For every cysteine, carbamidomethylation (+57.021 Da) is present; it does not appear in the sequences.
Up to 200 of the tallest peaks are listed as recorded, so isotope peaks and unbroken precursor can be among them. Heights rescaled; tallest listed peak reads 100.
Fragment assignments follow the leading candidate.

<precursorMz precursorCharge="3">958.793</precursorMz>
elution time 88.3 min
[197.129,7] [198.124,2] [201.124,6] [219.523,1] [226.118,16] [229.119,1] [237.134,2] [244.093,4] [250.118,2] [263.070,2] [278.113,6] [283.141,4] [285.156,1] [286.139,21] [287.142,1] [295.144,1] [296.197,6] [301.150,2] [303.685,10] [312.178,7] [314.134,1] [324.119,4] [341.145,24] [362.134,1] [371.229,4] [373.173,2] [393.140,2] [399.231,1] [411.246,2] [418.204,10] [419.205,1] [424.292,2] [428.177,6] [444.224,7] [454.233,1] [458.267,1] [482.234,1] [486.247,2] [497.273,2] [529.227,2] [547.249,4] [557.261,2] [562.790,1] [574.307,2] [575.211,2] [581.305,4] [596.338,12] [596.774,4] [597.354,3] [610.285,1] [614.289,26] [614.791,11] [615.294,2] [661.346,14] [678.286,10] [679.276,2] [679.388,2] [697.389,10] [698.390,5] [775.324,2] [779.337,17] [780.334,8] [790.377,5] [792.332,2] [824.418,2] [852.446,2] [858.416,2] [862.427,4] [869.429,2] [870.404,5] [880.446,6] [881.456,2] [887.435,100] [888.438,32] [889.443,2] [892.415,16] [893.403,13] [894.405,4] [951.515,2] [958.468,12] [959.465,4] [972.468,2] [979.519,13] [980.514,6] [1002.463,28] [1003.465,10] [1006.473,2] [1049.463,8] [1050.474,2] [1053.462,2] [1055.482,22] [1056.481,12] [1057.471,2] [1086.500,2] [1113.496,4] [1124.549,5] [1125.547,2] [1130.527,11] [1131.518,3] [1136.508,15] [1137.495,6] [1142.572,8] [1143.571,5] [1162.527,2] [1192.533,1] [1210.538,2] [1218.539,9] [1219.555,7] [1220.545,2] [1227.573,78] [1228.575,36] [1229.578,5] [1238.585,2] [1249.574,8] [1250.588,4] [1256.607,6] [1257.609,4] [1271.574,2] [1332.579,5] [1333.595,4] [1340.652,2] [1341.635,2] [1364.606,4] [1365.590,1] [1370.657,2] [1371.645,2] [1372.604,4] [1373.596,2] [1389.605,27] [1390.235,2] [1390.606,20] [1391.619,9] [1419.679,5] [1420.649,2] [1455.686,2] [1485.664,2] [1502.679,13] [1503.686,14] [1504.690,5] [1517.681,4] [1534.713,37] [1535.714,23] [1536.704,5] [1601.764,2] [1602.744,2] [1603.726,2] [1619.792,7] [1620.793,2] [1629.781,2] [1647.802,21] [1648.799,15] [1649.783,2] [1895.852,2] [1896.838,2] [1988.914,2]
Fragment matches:
* 312.178 = y2 +HR
* 411.246 = y3 +V
* 574.307 = y4 +Y
* 661.346 = y5 +S
* 790.377 = y6 +E
* 887.435 = y7 +P
* 444.224 = y7++
* 1002.463 = y8 +D
* 1130.527 = y9 +Q
* 1227.573 = y10 +P
* 614.289 = y10++
* 1340.652 = y11 +I
* 1455.686 = y12 +D
* 1895.852 = y15 +YNY
* 1238.585 = y21++
* 286.139 = b3 +GLD
* 880.446 = b9
* 979.519 = b10 +V
* 1142.572 = b11 +Y
* 1419.679 = b13 +NY
* 1534.713 = b14 +D
* 1647.802 = b15 +I
* 869.429 = y7-H2O
* 870.404 = y7-NH3
* 1113.496 = y9-NH3
* 1210.538 = y10-NH3
* 562.790 = b11-H2O++
* 1517.681 = b14-NH3
* 1629.781 = b15-H2O
* 1341.635 = b24-H2O++
* 198.124 = int(PQ-CO)
* 201.124 = int(IS)
* 226.118 = int(PQ)
* 229.119 = int(LD)
* 237.134 = int(HV)
* 244.093 = int(QD)
* 250.118 = int(YN-CO)
* 278.113 = int(YN)
* 314.134 = int(PES)
* 341.145 = int(PQD)
* 373.173 = int(DISG)
* 393.140 = int(NYD)
* 287.142 = b3 isotope
* 614.791 = y10++ isotope
* 615.294 = y10++ 2nd isotope
* 881.456 = b9 isotope
* 888.438 = y7 isotope
* 889.443 = y7 2nd isotope
* 980.514 = b10 isotope
* 1003.465 = y8 isotope
* 1143.571 = b11 isotope
* 1228.575 = y10 isotope
* 1229.578 = y10 2nd isotope
* 1535.714 = b14 isotope
* 1536.704 = b14 2nd isotope
* 1648.799 = b15 isotope
Putative peptide: GLDISGVTHVYNYDIPQDPESYVHR
P(correct): 99%
Chemical formula: C128H188N34O42
Monoisotopic mass: 2873.3620 Da
Matched intensity: 57%
Bonds covered: 16 of 24
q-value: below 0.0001
Source protein: DEAD-box ATP-dependent RNA helicase CshA (cshA, A0AAX1K0W5)
Position in protein: 302-326
Observed mass: 2873.357 Da
Another precursor seems to contribute: DGKPVVTPSQDM[Oxidation]VLGNYYLTMEGADR [z=3] - b3 301.150, y4 418.204, b5 497.273, y5 547.249, b6 596.338, y6 678.286, b7 697.389, y7 779.337, y8 892.415, y9 1055.482, b11 1124.549, y10 1218.539, y11 1332.579, b13 1370.657, y12 1389.605, y14 1601.764

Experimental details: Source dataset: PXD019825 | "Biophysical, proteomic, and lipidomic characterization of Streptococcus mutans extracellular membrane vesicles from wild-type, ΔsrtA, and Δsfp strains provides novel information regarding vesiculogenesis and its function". The sample analysed here came from Streptococcus mutans serotype C. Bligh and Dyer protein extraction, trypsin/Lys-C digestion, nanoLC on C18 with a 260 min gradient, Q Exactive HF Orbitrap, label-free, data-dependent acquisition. Conditions of this sample: material: cytoplasmic membrane; medium: Terleckyj defined medium; genotype: wild type. Digest: trypsin. Instrument: Q Exactive HF.